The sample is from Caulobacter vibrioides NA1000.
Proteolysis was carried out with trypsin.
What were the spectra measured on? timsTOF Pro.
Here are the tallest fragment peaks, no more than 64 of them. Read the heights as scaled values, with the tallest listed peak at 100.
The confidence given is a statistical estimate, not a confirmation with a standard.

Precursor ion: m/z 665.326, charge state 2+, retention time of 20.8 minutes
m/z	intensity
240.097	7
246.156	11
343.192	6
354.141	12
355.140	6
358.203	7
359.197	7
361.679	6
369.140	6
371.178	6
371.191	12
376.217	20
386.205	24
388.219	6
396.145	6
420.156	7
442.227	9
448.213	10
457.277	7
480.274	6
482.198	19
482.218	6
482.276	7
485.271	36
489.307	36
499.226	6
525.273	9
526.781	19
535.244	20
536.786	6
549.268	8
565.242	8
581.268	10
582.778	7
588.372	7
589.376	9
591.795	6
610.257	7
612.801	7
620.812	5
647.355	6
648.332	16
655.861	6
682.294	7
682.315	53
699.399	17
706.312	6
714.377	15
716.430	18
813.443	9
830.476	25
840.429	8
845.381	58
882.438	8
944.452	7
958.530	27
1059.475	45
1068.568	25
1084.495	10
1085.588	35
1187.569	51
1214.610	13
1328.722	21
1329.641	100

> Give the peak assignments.
y2	246.156
y4	448.213
y5	535.244
y6	682.315
y7	845.381
y8	944.452
y9	1059.475
y10	1187.569
b4	386.205
b5	485.271
b6	648.332
b8	882.438
b10	1084.495
y11-H2O^2	620.812
a5	457.277
precursor	1329.641

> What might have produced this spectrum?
{"AAKDVYFSSDAR": "99%"}

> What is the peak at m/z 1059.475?
m/z 1059.475 is labelled y9, which refers to the last 9 residues (DVYFSSDAR), charge 1+.

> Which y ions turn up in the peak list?
y2, y4, y5, y6, y7, y8, y9 and y10.

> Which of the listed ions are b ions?
b4, b5, b6, b8 and b10.